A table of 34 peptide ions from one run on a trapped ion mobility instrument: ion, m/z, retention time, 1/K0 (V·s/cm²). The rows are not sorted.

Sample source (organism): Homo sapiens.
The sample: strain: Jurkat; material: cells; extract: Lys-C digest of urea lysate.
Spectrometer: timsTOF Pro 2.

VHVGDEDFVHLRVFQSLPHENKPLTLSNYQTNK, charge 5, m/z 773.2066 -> 1/K0 1.003, RT 34.8 min
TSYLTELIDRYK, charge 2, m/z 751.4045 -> 1/K0 1.062, RT 39.2 min
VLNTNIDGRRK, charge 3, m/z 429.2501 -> 1/K0 0.728, RT 15.7 min
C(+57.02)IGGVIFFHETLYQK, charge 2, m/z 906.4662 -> 1/K0 1.162, RT 38.0 min
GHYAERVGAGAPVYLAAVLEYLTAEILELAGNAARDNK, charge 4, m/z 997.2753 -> 1/K0 1.204, RT 56.7 min
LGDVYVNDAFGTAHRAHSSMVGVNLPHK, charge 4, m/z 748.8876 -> 1/K0 1.017, RT 27.9 min
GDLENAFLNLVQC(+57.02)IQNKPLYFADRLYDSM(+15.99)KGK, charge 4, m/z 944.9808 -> 1/K0 1.088, RT 52.6 min
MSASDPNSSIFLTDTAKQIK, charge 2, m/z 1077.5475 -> 1/K0 1.216, RT 32.4 min
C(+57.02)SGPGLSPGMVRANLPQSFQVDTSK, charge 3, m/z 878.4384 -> 1/K0 0.993, RT 35.4 min
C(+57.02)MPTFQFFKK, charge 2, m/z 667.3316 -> 1/K0 0.977, RT 34.9 min
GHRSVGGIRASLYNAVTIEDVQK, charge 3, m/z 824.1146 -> 1/K0 0.969, RT 28.9 min
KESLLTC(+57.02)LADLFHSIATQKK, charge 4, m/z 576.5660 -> 1/K0 0.830, RT 49.6 min
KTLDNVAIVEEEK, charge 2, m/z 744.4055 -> 1/K0 1.011, RT 24.8 min
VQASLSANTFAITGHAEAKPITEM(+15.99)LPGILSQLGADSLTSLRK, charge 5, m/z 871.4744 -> 1/K0 1.122, RT 46.2 min
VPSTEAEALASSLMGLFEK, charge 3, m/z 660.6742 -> 1/K0 0.945, RT 55.9 min
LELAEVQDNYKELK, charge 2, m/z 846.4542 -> 1/K0 1.122, RT 30.2 min
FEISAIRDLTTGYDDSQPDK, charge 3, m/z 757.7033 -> 1/K0 0.899, RT 37.8 min
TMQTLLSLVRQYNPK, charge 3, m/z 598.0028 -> 1/K0 0.878, RT 40.9 min
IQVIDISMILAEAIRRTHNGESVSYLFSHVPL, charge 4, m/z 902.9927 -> 1/K0 1.028, RT 55.5 min
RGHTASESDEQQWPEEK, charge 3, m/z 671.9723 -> 1/K0 0.877, RT 17.2 min
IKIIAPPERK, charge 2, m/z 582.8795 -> 1/K0 0.916, RT 20.2 min
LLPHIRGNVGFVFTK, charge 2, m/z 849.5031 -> 1/K0 1.114, RT 33.0 min
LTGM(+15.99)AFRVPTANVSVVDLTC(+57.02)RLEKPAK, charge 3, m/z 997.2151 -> 1/K0 1.182, RT 36.3 min
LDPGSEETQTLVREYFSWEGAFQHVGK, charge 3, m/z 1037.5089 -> 1/K0 1.165, RT 47.2 min
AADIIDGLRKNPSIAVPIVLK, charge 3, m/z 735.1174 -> 1/K0 0.988, RT 39.5 min
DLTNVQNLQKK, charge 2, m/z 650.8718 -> 1/K0 0.971, RT 21.7 min
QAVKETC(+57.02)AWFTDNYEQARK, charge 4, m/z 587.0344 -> 1/K0 0.877, RT 27.6 min
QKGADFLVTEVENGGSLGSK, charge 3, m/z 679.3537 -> 1/K0 0.872, RT 33.7 min
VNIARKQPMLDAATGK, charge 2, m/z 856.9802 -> 1/K0 1.093, RT 21.6 min
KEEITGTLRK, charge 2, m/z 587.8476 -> 1/K0 0.886, RT 15.5 min
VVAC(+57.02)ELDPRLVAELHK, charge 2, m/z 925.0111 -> 1/K0 1.161, RT 32.3 min
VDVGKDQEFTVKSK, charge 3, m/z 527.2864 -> 1/K0 0.843, RT 20.0 min
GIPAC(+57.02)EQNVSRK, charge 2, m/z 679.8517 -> 1/K0 0.969, RT 16.2 min
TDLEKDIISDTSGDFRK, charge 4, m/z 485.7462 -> 1/K0 0.810, RT 31.0 min